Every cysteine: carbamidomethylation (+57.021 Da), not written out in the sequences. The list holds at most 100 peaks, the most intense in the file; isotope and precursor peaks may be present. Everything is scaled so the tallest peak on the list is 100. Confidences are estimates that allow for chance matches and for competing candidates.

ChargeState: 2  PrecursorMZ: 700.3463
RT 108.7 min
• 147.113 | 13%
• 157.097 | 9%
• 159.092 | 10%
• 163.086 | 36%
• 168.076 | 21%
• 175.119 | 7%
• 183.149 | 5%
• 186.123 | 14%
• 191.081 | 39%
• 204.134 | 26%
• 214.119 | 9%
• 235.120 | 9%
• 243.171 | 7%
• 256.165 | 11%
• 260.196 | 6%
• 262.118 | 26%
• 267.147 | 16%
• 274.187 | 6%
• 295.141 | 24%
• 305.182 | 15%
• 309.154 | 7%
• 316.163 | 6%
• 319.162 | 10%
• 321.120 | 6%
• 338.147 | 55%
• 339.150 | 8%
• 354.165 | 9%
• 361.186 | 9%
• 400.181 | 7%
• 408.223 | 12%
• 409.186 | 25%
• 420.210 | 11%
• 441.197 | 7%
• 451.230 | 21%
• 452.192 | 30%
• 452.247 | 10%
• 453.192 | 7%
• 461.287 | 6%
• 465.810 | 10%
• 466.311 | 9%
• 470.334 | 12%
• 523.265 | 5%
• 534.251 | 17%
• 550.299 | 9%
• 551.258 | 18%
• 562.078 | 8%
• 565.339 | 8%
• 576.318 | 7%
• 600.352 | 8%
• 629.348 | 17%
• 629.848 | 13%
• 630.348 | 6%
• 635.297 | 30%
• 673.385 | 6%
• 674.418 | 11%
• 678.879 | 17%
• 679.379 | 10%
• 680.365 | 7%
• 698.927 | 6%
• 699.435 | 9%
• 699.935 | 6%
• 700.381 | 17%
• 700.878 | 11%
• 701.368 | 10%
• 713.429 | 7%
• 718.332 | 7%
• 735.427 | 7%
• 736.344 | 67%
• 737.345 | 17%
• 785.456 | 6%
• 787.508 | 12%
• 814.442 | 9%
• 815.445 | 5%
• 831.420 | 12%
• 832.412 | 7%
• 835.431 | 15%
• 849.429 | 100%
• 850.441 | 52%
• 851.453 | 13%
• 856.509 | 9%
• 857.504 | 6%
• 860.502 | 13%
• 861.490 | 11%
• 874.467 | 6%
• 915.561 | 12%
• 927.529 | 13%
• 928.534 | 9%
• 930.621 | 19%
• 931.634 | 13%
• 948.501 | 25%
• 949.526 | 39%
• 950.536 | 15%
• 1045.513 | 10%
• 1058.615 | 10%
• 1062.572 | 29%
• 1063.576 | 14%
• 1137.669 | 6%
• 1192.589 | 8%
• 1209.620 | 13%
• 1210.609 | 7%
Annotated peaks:
ion	m/z
y1 +K	147.11
y2 +G	204.13
y3 +D	319.16
y4 +T	420.21
y5 +N	534.25
y6 +T	635.30
y7 +T	736.34
y8 +L	849.43
y9 +V	948.50
y11 +FN	1209.62
b1 +[Carbamyl]-F	191.08
b2 +F	338.15
b3 +N	452.19
b4 +V	551.26
y2-H2O	186.12
y7-H2O	718.33
y8-H2O	831.42
y8-NH3	832.41
y10-NH3	1045.51
y10-NH3++	523.27
y11-NH3	1192.59
a1	163.09
NV internal	214.12
FN internal	262.12
FNV internal	361.19
b2 13C	339.15
b3 13C	453.19
y7 13C	737.35
Peptide call: [Carbamyl]-FFNVLTTNTDGK, 99%
Modified residues: carbamylation on the N-terminus
Formula: C62H94N16O21
Calculated monoisotopic mass: 1398.6779 Da
Intensity explained: 43%
Backbone bonds with an ion: 11 of 11
Protein: Gamma-glutamyl hydrolase (GGH, Q92820)
Precursor neutral mass: 1398.678 Da

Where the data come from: Taxonomy: Homo sapiens. Sample details: strain: NB4; material: cells; medium: RPMI-1640; method: label-free nanoLC-MS/MS, Q Exactive, Top10 HCD. Proteolytic enzyme: trypsin. Fragmentation: HCD.